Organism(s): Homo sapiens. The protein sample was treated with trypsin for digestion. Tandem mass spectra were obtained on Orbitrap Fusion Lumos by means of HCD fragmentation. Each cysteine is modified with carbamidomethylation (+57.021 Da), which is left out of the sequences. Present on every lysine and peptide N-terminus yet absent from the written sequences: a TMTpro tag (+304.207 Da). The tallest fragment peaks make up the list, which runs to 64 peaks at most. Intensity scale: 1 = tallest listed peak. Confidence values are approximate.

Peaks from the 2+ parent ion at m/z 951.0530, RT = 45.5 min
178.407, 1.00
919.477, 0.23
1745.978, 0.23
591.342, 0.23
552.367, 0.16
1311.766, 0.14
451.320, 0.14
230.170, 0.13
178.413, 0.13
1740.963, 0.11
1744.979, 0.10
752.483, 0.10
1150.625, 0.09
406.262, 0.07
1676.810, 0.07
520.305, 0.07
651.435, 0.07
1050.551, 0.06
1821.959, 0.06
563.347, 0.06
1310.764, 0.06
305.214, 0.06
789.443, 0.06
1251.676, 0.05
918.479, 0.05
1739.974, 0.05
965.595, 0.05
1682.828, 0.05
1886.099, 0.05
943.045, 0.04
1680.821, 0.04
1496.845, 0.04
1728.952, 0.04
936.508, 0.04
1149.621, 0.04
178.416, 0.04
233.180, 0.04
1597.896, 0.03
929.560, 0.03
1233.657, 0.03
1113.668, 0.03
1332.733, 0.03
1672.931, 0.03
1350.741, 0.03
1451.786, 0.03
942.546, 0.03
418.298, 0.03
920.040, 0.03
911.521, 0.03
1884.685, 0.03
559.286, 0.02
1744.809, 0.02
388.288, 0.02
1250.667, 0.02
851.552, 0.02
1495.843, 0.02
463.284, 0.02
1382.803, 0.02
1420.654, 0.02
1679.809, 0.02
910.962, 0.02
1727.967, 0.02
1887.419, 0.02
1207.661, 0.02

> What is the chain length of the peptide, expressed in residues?
Residues: 13.

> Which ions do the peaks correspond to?
451.320 y1 +K, 552.367 y2 +T, 651.435 y3 +V, 752.483 y4 +T, 851.552 y5 +V, 965.595 y6 +N, 1310.764 y9 +PTF, 1495.843 y12 +GGA, 406.262 b1 +T, 463.284 b2 +G, 520.305 b3 +G, 591.342 b4 +A, 789.443 b6 +PT, 936.508 b7 +F, 1050.551 b8 +N, 1149.621 b9 +V, 1250.667 b10 +T, 563.347 a4, 942.546 precursor-NH3^2+, 559.286 int. PTFNV, 305.214 tag ion, 943.045 precursor-NH3^2+ 13C

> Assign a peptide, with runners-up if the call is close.
* TGGAPTFNVTVTK, confident

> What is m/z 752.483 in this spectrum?
m/z 752.483, ion y4, the last 4 residues (TVTK), charge 1+.

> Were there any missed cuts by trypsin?
No.

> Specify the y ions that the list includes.
y1, y2, y3, y4, y5, y6, y9 and y12.

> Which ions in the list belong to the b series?
b1, b2, b3, b4, b6, b7, b8, b9 and b10.